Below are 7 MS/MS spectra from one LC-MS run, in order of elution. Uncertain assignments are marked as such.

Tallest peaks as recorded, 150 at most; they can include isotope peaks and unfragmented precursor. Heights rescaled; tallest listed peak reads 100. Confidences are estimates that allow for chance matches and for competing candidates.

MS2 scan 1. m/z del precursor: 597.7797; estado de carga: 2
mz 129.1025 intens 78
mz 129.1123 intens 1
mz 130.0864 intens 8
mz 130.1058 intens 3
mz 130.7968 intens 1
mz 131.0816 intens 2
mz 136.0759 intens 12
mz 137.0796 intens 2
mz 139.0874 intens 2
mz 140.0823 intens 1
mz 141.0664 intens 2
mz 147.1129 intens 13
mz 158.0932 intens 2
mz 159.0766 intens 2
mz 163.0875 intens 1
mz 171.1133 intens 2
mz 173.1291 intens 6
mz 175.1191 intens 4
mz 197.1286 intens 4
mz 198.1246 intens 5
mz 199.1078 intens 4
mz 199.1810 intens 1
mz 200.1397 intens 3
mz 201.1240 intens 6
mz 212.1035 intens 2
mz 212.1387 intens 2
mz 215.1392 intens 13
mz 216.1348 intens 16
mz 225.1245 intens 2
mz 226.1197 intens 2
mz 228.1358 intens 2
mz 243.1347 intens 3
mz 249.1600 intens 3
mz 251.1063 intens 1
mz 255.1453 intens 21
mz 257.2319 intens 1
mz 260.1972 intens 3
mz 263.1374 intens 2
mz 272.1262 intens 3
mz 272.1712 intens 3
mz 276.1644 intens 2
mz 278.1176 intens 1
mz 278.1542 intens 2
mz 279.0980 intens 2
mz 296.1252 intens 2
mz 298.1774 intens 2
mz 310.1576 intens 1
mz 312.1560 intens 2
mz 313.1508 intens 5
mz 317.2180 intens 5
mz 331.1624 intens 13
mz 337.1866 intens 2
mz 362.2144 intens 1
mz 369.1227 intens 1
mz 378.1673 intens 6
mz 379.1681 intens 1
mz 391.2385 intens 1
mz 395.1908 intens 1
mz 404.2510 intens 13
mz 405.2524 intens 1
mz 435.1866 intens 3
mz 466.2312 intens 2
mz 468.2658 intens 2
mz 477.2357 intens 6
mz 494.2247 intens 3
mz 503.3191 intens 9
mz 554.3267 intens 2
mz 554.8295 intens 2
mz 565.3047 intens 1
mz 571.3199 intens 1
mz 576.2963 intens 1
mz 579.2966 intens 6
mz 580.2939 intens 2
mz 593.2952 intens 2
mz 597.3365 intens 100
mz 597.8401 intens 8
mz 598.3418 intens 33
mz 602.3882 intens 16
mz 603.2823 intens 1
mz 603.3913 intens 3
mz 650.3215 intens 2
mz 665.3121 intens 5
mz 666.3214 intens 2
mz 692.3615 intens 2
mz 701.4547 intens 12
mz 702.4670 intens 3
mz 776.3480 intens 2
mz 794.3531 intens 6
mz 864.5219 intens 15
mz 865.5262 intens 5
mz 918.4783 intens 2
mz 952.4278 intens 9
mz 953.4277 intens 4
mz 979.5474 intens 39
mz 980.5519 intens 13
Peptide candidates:
1) ELSAENC[+57.0215]LMK [fairly confident]
Identified fragments:
* 129.1025 = y(1)-H2O
* 130.0864 = y(1)-NH3
* 130.1058 = y(1)-H2O 13C
* 147.1129 = y(1)
* 215.1392 = a(2)
* 225.1245 = b(2)-H2O
* 243.1347 = b(2)
* 278.1542 = y(2)
* 312.1560 = b(3)-H2O
* 391.2385 = y(3)
* 665.3121 = y(5)
* 666.3214 = y(5) 13C
* 776.3480 = y(6)-H2O
* 794.3531 = y(6)
* 952.4278 = y(8)
* 953.4277 = y(8) 13C
Likely interfering peptide: SKDYVVVSGLK [z=2] - b(2) 216.1348, y(2) 260.1972, y(3) 317.2180, b(3) 331.1624, y(4) 404.2510, b(4) 494.2247, y(5) 503.3191, b(5) 593.2952, y(6) 602.3882, b(6) 692.3615, y(7) 701.4547, y(8) 864.5219, y(9) 979.5474

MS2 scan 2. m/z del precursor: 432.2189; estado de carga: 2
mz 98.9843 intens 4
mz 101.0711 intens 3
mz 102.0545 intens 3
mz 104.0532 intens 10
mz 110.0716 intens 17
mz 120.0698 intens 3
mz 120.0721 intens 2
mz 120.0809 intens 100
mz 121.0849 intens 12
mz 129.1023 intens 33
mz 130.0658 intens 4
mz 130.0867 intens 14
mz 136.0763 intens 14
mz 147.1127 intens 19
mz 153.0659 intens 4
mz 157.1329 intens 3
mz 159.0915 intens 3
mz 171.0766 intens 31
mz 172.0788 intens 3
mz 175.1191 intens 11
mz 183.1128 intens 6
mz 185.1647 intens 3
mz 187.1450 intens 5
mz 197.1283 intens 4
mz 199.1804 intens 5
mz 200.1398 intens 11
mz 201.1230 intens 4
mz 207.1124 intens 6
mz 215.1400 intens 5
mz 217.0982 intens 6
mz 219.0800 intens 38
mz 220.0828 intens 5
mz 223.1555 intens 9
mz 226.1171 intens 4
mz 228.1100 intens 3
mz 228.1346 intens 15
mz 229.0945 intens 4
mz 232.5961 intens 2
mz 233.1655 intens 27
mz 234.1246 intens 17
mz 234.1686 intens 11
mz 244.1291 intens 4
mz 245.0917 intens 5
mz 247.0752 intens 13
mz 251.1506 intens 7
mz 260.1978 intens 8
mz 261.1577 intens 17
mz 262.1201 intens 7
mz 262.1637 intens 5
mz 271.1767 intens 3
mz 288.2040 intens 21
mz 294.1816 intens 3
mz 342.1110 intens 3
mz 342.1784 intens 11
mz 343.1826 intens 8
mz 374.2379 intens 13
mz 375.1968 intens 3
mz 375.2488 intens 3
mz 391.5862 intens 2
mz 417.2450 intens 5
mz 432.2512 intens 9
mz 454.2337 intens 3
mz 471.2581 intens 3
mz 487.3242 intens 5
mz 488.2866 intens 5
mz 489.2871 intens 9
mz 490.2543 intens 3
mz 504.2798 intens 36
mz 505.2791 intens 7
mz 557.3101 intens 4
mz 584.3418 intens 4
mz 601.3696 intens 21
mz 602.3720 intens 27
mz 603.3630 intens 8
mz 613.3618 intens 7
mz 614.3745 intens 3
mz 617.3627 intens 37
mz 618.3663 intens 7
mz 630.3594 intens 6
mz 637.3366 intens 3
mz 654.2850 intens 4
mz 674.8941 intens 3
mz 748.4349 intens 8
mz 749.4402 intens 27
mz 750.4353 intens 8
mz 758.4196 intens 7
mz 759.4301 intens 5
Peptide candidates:
1) DMISELR [fairly confident]
Identified fragments:
* 102.0545 = E immonium
* 104.0532 = M immonium
* 175.1191 = y(1)
* 219.0800 = a(2)
* 220.0828 = a(2) 13C
* 244.1291 = y(4)-NH3²⁺
* 247.0752 = b(2)
* 271.1767 = y(2)-NH3
* 288.2040 = y(2)
* 417.2450 = y(3)
* 504.2798 = y(4)
* 505.2791 = y(4) 13C
* 617.3627 = y(5)
* 618.3663 = y(5) 13C

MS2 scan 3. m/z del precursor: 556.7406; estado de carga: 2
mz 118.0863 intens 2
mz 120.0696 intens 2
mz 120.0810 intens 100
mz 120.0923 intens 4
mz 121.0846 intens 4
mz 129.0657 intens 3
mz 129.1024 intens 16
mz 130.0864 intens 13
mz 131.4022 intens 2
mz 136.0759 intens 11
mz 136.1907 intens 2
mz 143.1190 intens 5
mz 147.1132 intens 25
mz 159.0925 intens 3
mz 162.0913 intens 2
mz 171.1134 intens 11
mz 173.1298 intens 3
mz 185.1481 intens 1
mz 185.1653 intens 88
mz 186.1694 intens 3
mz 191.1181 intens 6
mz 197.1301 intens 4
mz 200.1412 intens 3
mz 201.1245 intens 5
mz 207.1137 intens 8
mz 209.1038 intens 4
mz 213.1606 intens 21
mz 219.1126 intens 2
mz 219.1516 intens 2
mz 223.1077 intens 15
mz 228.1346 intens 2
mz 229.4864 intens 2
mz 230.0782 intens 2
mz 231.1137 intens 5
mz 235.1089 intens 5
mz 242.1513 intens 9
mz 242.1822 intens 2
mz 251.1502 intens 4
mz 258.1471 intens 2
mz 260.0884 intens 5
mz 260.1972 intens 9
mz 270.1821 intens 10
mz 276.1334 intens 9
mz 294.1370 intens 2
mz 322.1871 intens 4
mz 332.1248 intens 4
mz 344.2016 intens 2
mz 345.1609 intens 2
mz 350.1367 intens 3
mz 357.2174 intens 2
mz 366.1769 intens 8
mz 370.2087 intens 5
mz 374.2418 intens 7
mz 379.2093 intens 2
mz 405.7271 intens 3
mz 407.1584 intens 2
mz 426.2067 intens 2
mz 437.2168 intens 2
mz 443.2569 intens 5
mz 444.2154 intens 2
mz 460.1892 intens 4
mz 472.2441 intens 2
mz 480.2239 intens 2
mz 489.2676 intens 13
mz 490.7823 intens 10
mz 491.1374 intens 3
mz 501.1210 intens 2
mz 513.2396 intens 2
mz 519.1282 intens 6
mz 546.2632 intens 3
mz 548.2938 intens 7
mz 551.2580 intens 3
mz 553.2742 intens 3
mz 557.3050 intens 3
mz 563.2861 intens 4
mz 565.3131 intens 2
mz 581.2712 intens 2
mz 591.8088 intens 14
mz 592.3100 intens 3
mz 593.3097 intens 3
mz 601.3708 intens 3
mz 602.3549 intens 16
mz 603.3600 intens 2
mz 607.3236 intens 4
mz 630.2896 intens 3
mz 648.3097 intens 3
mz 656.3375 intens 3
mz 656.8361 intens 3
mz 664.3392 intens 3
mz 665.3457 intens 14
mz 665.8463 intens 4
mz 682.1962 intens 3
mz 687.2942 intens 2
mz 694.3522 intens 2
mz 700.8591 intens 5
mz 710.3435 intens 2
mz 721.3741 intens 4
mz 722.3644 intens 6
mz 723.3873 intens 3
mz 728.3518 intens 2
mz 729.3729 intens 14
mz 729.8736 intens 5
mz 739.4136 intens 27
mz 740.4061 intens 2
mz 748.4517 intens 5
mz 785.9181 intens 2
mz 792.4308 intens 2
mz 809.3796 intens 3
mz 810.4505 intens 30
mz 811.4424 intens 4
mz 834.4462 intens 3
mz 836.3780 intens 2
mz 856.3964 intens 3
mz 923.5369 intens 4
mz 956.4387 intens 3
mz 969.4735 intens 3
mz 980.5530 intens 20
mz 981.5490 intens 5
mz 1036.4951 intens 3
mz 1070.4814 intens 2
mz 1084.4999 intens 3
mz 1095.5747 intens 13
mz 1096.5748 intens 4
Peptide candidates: no peptide assigned

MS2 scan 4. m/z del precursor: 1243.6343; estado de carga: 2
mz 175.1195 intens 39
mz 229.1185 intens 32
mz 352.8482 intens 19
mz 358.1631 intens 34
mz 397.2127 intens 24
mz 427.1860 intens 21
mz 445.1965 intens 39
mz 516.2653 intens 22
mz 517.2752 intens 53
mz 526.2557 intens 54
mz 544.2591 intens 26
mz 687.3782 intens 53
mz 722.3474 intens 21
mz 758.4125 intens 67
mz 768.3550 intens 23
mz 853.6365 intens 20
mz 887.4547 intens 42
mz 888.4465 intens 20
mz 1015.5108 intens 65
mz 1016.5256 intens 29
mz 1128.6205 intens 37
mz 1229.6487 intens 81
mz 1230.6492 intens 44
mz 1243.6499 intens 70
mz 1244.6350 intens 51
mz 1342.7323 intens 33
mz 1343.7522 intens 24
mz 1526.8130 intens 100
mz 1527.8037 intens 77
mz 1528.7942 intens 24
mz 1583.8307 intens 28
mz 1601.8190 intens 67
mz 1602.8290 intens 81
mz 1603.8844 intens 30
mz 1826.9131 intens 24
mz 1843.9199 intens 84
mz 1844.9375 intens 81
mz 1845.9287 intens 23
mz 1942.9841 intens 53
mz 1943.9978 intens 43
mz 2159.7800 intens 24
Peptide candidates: no confident match

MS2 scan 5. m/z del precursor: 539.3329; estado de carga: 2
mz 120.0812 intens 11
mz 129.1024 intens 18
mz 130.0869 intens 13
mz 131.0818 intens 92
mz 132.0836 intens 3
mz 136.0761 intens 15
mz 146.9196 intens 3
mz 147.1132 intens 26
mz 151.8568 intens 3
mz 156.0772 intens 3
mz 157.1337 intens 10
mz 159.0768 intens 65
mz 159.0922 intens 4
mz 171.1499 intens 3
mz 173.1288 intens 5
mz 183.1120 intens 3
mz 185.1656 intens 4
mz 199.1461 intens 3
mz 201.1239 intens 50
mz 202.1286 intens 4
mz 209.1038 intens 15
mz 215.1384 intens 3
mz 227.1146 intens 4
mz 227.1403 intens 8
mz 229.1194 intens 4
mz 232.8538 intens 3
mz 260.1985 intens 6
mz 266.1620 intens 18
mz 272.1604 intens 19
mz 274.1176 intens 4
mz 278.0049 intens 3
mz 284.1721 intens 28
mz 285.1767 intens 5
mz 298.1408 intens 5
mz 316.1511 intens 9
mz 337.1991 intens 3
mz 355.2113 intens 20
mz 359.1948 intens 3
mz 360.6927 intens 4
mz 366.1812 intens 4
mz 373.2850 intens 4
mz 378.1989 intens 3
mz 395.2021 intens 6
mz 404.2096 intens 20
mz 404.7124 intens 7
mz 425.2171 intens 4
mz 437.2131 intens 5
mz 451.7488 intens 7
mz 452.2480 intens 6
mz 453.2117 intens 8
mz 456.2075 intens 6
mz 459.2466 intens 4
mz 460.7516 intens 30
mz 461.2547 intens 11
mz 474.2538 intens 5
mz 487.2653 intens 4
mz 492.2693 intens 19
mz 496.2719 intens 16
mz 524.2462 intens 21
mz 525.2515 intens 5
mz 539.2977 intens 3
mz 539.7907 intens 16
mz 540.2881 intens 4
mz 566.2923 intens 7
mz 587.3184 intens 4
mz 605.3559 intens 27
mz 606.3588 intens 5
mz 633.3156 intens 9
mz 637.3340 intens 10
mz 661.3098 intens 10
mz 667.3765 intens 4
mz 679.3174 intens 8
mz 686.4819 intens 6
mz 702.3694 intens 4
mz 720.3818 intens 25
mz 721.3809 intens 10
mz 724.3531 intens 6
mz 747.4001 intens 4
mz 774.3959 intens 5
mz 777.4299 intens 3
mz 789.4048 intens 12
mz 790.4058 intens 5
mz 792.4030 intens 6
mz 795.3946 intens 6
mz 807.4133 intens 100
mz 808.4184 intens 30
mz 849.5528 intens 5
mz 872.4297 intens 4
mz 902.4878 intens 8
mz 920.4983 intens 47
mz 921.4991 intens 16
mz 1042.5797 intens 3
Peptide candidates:
1) DIYTIVLLK [leaning]
Identified fragments:
* 129.1024 = y(1)-H2O
* 130.0869 = y(1)-NH3
* 136.0761 = Y immonium
* 147.1132 = y(1)
* 201.1239 = a(2)
* 202.1286 = a(2) 13C
* 229.1194 = b(2)
* 260.1985 = y(2)
* 373.2850 = y(3)
* 686.4819 = y(6)
* 849.5528 = y(7)

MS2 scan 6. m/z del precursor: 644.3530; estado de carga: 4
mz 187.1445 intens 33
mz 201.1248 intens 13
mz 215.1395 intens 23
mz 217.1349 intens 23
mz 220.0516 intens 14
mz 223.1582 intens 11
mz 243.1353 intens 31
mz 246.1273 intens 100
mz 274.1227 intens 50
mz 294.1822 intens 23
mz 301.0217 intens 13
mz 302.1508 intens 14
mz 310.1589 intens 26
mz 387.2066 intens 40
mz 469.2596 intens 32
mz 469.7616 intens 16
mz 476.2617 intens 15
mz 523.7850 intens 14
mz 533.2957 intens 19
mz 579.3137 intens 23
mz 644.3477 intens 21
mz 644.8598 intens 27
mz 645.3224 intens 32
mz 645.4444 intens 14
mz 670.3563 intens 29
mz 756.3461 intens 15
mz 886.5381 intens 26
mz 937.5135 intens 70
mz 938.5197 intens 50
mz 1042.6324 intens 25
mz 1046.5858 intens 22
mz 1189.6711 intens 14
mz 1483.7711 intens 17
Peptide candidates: no peptide assigned

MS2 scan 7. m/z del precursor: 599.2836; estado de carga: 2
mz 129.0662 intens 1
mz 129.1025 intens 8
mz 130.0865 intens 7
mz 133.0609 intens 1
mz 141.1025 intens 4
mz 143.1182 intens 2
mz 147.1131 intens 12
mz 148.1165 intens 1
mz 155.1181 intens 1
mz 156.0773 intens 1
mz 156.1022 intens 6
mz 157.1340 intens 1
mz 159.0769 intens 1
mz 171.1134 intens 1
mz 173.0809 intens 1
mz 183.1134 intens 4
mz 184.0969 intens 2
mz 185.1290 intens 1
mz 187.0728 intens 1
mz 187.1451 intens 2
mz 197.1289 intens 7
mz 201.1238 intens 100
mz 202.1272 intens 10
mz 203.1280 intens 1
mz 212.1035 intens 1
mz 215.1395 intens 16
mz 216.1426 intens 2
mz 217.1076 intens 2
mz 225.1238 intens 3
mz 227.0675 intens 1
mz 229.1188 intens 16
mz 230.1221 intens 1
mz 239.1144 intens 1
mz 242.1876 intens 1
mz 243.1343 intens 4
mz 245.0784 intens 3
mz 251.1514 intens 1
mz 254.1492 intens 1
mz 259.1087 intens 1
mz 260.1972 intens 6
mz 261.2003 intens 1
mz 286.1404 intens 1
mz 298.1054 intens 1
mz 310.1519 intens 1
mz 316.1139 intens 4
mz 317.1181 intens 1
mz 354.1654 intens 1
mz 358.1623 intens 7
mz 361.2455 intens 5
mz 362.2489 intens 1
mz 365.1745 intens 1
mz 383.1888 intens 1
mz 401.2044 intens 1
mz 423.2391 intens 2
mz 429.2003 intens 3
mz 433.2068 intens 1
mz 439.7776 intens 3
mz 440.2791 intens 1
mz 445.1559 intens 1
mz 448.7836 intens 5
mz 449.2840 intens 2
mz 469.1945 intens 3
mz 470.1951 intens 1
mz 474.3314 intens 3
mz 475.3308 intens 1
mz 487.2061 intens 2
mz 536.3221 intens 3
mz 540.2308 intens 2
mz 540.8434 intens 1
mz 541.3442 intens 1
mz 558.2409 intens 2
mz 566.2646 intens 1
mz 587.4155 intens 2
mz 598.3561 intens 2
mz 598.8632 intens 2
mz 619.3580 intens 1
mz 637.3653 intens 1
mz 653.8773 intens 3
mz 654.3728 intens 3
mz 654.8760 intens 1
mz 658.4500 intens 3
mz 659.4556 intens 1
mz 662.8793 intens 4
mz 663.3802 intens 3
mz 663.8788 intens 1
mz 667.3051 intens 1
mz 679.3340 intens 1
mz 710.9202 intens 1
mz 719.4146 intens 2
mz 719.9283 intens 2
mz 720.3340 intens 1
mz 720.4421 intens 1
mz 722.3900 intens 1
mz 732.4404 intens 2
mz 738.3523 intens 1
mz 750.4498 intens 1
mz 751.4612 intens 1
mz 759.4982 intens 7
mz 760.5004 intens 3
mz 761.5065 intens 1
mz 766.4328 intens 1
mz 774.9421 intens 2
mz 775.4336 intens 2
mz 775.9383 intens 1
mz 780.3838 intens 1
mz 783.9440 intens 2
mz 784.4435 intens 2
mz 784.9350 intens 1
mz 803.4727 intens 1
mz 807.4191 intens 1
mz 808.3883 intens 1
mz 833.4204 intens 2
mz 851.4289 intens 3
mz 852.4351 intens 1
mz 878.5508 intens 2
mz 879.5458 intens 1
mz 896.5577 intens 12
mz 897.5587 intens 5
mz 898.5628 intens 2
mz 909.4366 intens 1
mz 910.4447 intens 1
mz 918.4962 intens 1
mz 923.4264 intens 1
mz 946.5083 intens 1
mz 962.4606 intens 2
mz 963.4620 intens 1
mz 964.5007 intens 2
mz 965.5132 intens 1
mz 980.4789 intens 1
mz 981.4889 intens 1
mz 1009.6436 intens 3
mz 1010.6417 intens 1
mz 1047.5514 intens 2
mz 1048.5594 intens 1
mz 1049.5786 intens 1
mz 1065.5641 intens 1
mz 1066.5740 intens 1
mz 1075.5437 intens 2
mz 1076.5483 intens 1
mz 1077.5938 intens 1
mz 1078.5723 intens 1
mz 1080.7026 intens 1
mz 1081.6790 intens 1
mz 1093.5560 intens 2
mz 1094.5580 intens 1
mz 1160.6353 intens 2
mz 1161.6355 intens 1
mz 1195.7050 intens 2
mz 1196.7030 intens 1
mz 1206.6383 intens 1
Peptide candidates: no reliable match
Seems to contain ions of: DIEIEDAIHTAILTLK [z=3] - y(1) 147.1131, b(2) 229.1188, y(2) 260.1972, b(3) 358.1623, y(3) 361.2455, y(4) 474.3314, y(5) 587.4155, y(6) 658.4500, y(7) 759.4982, y(8) 896.5577, y(9) 1009.6436, y(11) 1195.7050

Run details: Digestion: trypsin. Fragmentation technique: HCD.